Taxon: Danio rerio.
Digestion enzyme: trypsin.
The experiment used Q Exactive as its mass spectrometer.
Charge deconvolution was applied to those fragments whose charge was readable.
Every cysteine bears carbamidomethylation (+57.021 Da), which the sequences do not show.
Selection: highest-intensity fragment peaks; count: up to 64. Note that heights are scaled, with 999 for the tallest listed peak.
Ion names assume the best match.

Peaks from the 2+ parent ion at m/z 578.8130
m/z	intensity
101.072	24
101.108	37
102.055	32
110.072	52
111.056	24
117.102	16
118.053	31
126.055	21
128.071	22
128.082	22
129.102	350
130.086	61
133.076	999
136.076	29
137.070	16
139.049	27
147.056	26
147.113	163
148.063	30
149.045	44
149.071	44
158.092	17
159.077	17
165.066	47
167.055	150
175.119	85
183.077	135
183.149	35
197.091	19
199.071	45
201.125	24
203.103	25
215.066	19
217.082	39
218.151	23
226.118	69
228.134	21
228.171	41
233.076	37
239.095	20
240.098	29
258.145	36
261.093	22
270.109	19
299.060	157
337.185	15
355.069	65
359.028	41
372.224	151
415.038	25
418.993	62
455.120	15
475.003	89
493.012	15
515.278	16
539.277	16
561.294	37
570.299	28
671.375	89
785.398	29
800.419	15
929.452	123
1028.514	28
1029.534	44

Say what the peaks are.
  147.113 y1
  372.224 y3
  671.375 y6
  800.419 y7
  929.452 y8
  1028.514 y9
  228.171 b2
  785.398 b7
  129.102 y1-H2O
  130.086 y1-NH3
  258.145 y2-NH3
  101.108 a1
  570.299 parent-NH3^2
  101.072 Q immonium
  102.055 E immonium

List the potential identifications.
1. KVEEPTTPQK - 0.99

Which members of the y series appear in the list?
y1, y3, y6, y7, y8 and y9.